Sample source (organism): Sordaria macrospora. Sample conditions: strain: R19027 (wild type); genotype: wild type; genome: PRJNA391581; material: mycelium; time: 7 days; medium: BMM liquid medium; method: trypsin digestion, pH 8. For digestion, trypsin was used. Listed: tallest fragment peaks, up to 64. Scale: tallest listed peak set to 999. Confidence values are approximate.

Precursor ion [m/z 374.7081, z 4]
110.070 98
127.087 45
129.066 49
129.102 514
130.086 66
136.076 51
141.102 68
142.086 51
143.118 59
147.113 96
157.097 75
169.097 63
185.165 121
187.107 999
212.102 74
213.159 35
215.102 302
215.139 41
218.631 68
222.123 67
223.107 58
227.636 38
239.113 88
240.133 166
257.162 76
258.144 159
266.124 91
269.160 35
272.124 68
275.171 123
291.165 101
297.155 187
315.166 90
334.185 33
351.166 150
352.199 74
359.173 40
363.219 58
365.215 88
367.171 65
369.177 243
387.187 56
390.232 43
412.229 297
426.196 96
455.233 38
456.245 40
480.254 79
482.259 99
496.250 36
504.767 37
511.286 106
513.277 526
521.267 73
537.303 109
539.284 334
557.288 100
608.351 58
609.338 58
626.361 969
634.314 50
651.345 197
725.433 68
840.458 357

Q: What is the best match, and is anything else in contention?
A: EKELGVDVLTHQK (near certain, 99%)

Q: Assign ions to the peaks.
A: H immonium at 110.070, y(1)-H2O at 129.102, y(1)-NH3 at 130.086, y(1) at 147.113, internal GV at 157.097, internal VL-CO at 185.165, internal VD-CO at 187.107, internal VL at 213.159, internal VD at 215.102, internal LT at 215.139, internal TH at 239.113, b(2)-H2O at 240.133, y(2)-H2O at 257.162, b(2) at 258.144, internal HQ at 266.124, internal GVD at 272.124, y(2) at 275.171, internal LTH-H2O at 334.185, internal LTH at 352.199, y(6)++ at 363.219, internal THQ at 367.171, b(3)-H2O at 369.177, b(3) at 387.187, y(3) at 412.229, internal LTHQ at 480.254, b(4)-H2O at 482.259, y(4)-NH3 at 496.250, y(4) at 513.277, b(5)-H2O at 539.284, b(5) at 557.288, y(5)-H2O at 608.351, y(5)-NH3 at 609.338, y(5) at 626.361, y(6) at 725.433, y(7) at 840.458